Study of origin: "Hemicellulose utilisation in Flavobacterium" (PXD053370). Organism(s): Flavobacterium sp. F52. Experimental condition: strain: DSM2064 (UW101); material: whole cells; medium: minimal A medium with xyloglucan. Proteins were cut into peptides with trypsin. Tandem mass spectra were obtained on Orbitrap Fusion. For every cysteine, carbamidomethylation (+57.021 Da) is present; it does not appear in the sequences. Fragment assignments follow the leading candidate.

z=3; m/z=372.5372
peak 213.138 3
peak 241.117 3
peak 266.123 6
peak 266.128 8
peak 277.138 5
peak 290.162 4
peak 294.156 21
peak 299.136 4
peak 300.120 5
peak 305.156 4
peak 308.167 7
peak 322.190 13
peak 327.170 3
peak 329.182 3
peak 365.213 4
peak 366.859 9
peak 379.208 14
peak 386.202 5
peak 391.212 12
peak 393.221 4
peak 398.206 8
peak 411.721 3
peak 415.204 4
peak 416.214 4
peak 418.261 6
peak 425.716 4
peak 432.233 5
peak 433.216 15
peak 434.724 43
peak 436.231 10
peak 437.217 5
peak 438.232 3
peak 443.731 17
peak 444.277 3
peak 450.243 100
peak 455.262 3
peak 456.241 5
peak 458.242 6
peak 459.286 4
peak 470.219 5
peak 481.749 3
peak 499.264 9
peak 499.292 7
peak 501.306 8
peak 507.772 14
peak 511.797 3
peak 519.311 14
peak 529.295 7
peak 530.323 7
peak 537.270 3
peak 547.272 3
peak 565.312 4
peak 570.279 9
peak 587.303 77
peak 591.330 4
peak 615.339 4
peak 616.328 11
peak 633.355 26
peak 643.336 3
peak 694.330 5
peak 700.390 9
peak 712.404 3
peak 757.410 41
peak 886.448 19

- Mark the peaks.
  322.190 y2 +FR, 450.243 y3 +Q, 587.303 y4 +H, 294.156 y4++, 700.390 y5 +L, 757.410 y6 +G, 379.208 y6++, 886.448 y7 +E, 443.731 y7++, 507.772 y8++ +K, 416.214 b4, 529.295 b5 +L, 305.156 y2-NH3, 432.233 y3-H2O, 433.216 y3-NH3, 570.279 y4-NH3, 434.724 y7-H2O++, 499.264 y8-NH3++, 398.206 b4-H2O, 501.306 a5, 366.859 p-NH3+++, 266.123 int(HQ), 436.231 int(GLHQ), 437.217 int(EGLH)

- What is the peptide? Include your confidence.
  TKEGLHQFR
Confidence: 99%
Other contenders: nothing close

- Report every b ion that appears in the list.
  b4 and b5.